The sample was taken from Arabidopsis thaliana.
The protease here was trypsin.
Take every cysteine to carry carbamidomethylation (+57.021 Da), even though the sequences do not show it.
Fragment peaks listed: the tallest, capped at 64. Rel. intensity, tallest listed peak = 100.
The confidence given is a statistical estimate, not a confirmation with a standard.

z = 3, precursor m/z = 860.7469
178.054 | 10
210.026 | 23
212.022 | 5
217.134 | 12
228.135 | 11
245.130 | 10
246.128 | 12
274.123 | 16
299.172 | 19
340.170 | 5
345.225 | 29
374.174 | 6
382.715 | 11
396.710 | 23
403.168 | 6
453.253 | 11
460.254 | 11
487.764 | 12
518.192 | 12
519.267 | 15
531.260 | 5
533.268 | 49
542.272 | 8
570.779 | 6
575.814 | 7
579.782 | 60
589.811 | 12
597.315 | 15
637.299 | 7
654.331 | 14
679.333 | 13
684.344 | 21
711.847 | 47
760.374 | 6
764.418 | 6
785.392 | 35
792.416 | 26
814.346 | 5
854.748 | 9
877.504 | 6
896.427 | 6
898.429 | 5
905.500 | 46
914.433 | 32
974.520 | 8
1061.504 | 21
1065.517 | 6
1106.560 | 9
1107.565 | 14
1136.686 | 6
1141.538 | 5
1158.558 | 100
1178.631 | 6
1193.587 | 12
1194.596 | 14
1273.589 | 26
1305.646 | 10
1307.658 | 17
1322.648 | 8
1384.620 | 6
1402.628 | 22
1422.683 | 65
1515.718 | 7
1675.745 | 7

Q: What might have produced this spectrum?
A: VGNDRHLICIEDPFETSHDLGR, almost certain, 99%

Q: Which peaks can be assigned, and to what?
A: 217.134: int PF-CO | 245.130: int PF | 246.128: int IC-CO | 274.123: int IC | 340.170: b6++ | 345.225: y3+ | 374.174: int PFE | 396.710: b7++ | 403.168: int CIE | 453.253: b8++ | 460.254: y4+ | 518.192: int CIED | 531.260: y9++ | 533.268: b9++ | 542.272: b5+ | 570.779: y10-H2O++ | 579.782: y10++ | 589.811: b10++ | 597.315: y5+ | 637.299: y11++ | 654.331: b11++ | 679.333: b6+ | 684.344: y6+ | 711.847: b12++ | 760.374: b13++ | 764.418: a7+ | 785.392: y7+ | 792.416: b7+ | 854.748: p-H2O+++ | 877.504: a8+ | 896.427: y8-H2O+ | 898.429: b15++ | 905.500: b8+ | 914.433: y8+ | 1061.504: y9+ | 1141.538: y10-NH3+ | 1158.558: y10+ | 1273.589: y11+ | 1307.658: b11+ | 1384.620: y12-H2O+ | 1402.628: y12+ | 1422.683: b12+ | 1515.718: y13+ | 1675.745: y14+

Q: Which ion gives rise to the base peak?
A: m/z: 1158.558 | Ion: y10+ | Description: the last 10 residues (PFETSHDLGR), charge 1+

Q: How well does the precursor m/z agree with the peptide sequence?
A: Calculation gives m/z 860.7468, hence an error of +0.1 ppm.